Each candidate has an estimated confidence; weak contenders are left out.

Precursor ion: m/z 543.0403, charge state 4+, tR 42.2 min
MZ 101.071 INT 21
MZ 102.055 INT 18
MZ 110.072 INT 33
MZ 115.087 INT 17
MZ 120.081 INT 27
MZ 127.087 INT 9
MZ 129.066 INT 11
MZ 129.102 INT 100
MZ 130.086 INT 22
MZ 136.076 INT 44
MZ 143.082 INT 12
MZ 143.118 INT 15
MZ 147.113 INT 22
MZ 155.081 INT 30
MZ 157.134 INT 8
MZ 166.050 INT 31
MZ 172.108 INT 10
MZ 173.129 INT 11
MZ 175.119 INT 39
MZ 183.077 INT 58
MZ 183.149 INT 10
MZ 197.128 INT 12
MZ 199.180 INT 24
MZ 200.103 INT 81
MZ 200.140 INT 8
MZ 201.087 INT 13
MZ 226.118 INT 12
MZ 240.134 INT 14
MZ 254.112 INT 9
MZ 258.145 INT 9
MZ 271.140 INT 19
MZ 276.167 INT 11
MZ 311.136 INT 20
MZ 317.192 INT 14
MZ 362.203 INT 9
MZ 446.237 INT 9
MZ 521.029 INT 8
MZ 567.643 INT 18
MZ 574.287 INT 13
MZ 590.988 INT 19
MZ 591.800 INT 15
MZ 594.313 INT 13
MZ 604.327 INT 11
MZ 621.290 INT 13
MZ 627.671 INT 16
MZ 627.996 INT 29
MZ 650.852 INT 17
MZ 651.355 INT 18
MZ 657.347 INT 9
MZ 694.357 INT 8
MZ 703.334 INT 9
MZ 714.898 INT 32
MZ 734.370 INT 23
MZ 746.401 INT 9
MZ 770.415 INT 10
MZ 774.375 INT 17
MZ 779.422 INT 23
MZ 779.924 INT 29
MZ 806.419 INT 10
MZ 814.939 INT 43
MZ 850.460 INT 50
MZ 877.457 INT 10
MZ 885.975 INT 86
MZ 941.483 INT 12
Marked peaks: 175.119 (y1 +R); 317.192 (y3 +AA); 446.237 (y4 +E); 574.287 (y5 +Q); 703.334 (y6 +E); 774.375 (y7 +A); 594.313 (y10²⁺ +RKE); 650.852 (y11²⁺ +L); 714.898 (y12²⁺ +K); 779.422 (y13²⁺ +E); 814.939 (y14²⁺ +A); 850.460 (y15²⁺ +A); 885.975 (y16²⁺ +A); 590.988 (y16³⁺); 657.347 (y18³⁺ +AQ); 200.103 (b2 +AQ); 271.140 (b3 +A); 770.415 (y13-H2O²⁺); 806.419 (y14-NH3²⁺); 877.457 (y16-NH3²⁺); 941.483 (y17-NH3²⁺); 183.077 (b2-NH3); 254.112 (b3-NH3); 172.108 (a2); 115.087 (internal AA-CO); 143.082 (internal AA); 201.087 (internal AE); 240.134 (internal EK-H2O); 258.145 (internal EK); 101.071 (Q immonium); 102.055 (E immonium); 651.355 (y11²⁺ iso1); 779.924 (y13²⁺ iso1)
Candidates:
  AQAQAAAEKLRKEAEQEAAR | 0.99
Modifications: none
Calculated mass: 2168.1298 Da
Precursor mass error: +1.1 ppm
Protein: Plectin (PLEC, Q15149)
Protein positions: 2266-2285
Species: Homo sapiens
Residues the ladder does not order: A1-Q2, R11-E13

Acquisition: Material from Homo sapiens was analysed. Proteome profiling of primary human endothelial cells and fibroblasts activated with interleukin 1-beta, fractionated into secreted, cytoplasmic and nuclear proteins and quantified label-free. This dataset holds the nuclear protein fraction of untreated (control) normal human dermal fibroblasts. Cells fractionated into secreted, cytoplasmic and nuclear fractions; nuclear proteins digested; data-dependent bottom-up LC-MS/MS on Q Exactive Orbitrap; MaxQuant label-free quantification. Peptides were generated by digestion with trypsin. Fragmentation used: HCD.